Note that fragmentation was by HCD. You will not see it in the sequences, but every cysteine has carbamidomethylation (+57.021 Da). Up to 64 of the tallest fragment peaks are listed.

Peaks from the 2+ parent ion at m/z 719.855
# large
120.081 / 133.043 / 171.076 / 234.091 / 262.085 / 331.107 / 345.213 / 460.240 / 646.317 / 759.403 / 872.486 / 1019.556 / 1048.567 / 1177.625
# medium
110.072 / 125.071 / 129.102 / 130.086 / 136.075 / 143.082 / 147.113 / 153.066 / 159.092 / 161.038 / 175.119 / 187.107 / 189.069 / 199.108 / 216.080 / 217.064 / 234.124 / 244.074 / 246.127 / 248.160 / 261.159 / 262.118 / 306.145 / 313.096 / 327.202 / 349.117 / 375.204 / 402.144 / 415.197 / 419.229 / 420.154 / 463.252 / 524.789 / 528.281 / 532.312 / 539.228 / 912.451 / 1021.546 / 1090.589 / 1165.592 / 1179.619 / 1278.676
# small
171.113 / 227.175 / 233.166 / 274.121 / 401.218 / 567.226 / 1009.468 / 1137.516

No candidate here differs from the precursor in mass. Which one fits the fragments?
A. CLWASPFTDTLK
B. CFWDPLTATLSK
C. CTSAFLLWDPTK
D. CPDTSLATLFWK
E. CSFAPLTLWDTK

Candidate C. How many b and y ions does each candidate match? 4 for A, 2 for B, 15 for C, 2 for D and 3 for E.

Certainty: very high, 99%
Matched peaks:
y1	147.113
y2	248.160
y3	345.213
y4	460.240
y5	646.317
y6	759.403
y7	872.486
y8	1019.556
y9	1090.589
y10	1177.625
y11	1278.676
b2	262.085
b3	349.117
b4	420.154
b5	567.226
y1-H2O	129.102
y1-NH3	130.086
y3-H2O	327.202
b2-H2O	244.074
b3-H2O	331.107
b4-H2O	402.144
a1	133.043
a2	234.091
a5	539.228
internal PT-CO	171.113
internal PT	199.108
internal LL	227.175
internal FL-CO	233.166
internal FL	261.159
internal SAF	306.145
internal LWD	415.197
internal SAFL	419.229
internal LLWD	528.281
immonium F	120.081
immonium W	159.092